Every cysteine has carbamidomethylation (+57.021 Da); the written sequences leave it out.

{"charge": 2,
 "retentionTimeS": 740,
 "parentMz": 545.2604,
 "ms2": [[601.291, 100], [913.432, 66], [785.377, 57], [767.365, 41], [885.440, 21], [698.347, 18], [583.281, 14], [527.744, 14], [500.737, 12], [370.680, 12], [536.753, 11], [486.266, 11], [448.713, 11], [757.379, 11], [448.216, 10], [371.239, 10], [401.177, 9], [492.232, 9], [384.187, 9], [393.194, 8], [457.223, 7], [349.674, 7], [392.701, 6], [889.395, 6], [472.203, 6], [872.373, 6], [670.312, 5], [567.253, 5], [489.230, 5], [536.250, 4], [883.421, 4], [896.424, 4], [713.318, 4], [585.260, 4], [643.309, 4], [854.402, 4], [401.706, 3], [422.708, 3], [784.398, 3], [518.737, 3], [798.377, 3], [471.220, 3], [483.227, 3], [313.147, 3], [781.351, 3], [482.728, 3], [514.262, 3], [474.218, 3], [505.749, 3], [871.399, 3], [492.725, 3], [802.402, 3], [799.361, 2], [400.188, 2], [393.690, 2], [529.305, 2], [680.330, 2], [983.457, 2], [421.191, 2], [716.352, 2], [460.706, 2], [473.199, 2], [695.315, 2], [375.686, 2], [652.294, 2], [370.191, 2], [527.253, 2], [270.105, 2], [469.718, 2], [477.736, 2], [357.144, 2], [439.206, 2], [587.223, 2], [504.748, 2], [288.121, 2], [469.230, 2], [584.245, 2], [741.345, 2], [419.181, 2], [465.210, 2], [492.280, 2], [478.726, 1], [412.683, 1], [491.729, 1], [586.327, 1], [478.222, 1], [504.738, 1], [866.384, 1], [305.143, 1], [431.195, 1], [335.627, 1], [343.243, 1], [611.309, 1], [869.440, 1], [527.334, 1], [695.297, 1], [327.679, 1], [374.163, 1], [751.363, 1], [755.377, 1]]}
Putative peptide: none found
Observed mass: 1088.506 Da

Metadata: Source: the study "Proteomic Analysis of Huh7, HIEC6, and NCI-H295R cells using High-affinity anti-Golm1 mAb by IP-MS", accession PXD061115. In terms of species, the sample is from Homo sapiens. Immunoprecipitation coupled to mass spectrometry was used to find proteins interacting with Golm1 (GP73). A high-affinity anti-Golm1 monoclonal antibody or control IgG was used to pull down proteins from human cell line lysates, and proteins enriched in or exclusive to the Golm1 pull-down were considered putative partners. Proteolysis was carried out with trypsin. Mass spectrometer: Bruker Daltonics timsTOF series.